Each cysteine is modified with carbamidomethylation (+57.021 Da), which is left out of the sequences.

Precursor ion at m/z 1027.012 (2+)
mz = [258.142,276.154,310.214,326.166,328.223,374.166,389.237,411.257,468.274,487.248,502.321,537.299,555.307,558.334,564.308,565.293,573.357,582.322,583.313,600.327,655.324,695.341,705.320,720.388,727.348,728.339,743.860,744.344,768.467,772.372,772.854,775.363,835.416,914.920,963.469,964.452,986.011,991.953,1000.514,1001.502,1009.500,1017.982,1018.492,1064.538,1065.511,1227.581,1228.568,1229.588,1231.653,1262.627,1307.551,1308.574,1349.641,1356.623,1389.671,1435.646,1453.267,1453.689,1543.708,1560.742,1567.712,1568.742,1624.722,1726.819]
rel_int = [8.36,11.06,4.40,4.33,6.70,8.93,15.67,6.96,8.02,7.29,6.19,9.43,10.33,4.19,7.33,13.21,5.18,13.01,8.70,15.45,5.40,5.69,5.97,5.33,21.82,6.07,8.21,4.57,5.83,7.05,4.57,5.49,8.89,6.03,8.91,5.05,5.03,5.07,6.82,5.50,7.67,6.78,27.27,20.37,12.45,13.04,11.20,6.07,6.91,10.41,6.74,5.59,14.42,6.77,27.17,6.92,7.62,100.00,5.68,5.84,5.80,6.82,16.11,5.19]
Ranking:
#1 LLTTGNPEYTQDM[+15.9949]ALLEK (secure, 99%)
PTMs: oxidation on M13 | Formula: C89H145N21O32S | Calculated monoisotopic mass: 2052.0085 Da | Explained intensity: 63% | Cleavages seen: 14 of 17 | Observed mass: 2052.009 Da | Order not shown by the fragments: L1-T3, E17-K18
Assignments:
276.154: y2
389.237: y3
502.321: y4
573.357: y5
720.388: y6
835.416: y7
963.469: y8
1064.538: y9
1227.581: y10
1356.623: y11
1453.689: y12
727.348: y12(2+)
1567.712: y13
1624.722: y14
328.223: b3
600.327: b6
258.142: y2-H2O
1389.671: y12-CH4SO
1435.646: y12-H2O
695.341: y12-CH4SO(2+)
775.363: y13-H2O(2+)
1560.742: y14-CH4SO
310.214: b3-H2O
411.257: b4-H2O
468.274: b5-H2O
582.322: b6-H2O
583.313: b6-NH3
1017.982: p-H2O(2+)
1018.492: p-NH3(2+)
374.166: TTGN internal

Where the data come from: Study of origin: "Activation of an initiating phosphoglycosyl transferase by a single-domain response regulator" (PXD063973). Sample: Myxococcus xanthus DK 1622. The sample: strain: DK1622 background; material: cells. enzyme=trypsin. Fragment spectra were generated by HCD and measured on Orbitrap Exploris 480.